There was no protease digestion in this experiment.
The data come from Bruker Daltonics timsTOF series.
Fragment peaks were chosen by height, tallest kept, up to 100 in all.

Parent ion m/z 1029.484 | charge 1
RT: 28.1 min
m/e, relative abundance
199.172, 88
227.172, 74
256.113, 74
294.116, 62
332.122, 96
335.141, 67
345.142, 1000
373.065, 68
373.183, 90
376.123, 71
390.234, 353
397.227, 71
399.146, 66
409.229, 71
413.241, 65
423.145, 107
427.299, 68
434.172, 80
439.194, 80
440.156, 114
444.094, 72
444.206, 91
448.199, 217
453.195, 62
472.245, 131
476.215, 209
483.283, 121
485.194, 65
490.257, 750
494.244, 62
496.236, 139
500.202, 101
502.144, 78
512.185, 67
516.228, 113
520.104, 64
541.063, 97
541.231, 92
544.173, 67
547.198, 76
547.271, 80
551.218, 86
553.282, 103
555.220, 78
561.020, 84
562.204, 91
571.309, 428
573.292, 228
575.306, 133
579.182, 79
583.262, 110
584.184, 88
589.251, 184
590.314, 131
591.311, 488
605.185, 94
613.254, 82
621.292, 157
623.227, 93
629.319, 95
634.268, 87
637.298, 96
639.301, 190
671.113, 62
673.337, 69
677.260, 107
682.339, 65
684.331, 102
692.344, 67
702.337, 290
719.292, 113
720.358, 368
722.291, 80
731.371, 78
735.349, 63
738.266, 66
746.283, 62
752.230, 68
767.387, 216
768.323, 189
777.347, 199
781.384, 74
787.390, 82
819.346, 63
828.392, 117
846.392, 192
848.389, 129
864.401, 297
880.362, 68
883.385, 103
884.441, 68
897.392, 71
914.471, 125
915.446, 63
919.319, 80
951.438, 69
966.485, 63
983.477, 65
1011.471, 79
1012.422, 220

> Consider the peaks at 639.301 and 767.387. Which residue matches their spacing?
The spacing of 128.086 matches lysine (K), whose residue mass is 128.095.

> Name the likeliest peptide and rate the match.
DFKVTEGSF
Reliability: 99%
Next best: n/a

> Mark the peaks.
y4+ (439.194) | b4-H2O+ (472.245) | b4+ (490.257) | b5-H2O+ (573.292) | b5+ (591.311) | y6-H2O+ (621.292) | y6+ (639.301) | b6-H2O+ (702.337) | b6+ (720.358) | y7+ (767.387) | b7+ (777.347) | b8-H2O+ (846.392) | b8+ (864.401) | y8+ (914.471) | parent-H2O+ (1011.471) | parent-NH3+ (1012.422)

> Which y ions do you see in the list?
y4, y6, y7 and y8.

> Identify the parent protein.
Rab GDP dissociation inhibitor beta (GDI2, P50395), residues 101 to 109.

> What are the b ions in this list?
b4, b5, b6, b7 and b8.

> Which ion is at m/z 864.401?
m/z 864.401: b8+, the first 8 residues (DFKVTEGS), charge 1+.